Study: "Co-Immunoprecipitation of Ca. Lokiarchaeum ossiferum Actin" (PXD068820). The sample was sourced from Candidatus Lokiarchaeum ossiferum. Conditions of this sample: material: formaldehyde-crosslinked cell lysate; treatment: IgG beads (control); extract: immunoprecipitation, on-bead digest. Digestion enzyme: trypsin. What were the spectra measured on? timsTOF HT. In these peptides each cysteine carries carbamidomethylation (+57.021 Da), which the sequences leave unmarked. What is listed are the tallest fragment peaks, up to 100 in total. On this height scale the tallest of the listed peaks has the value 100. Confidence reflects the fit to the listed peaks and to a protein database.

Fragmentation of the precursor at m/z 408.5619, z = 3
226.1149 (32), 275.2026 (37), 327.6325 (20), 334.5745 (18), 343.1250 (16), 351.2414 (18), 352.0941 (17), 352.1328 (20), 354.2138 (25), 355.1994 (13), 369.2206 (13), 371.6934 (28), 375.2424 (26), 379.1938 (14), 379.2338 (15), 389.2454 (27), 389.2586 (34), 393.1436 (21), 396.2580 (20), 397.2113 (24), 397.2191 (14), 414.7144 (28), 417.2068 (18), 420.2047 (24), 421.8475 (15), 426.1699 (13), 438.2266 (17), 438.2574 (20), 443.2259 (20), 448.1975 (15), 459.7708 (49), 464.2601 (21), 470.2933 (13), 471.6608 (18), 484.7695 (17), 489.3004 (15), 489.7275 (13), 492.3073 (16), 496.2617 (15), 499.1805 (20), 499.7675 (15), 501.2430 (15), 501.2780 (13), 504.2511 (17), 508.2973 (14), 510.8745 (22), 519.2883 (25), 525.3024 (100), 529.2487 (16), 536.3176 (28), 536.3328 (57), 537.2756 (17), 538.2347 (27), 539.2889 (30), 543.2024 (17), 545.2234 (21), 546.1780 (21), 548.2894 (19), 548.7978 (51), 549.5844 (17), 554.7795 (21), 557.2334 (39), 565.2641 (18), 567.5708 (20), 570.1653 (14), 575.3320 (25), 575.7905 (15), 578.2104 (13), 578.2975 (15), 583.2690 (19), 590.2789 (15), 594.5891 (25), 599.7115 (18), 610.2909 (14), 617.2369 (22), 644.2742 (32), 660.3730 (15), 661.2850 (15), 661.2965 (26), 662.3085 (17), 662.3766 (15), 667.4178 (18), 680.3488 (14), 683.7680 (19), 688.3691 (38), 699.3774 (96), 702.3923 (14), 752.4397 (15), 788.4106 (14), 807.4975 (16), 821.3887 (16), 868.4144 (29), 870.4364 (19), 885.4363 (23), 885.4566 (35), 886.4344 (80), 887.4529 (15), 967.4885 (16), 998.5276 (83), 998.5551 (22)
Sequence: KPLGEYFNKK, confident
Elemental formula: C58H90N14O15 | Precursor error: -5.8 ppm | Cleavages seen: 9 of 9 | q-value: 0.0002 | Organism: Candidatus Lokiarchaeum
Fragment ions:
  275.2026 y2
  379.2338 b4-NH3
  389.2454 y3
  396.2580 b4
  414.7144 y6++
  443.2259 y7++
  499.7675 y8++
  519.2883 y4-NH3
  525.3024 b5
  536.3176 y4
  539.2889 b9++
  548.2894 y9++
  660.3730 a6
  688.3691 b6
  699.3774 y5
  868.4144 y7-NH3
  885.4566 y7
  998.5276 y8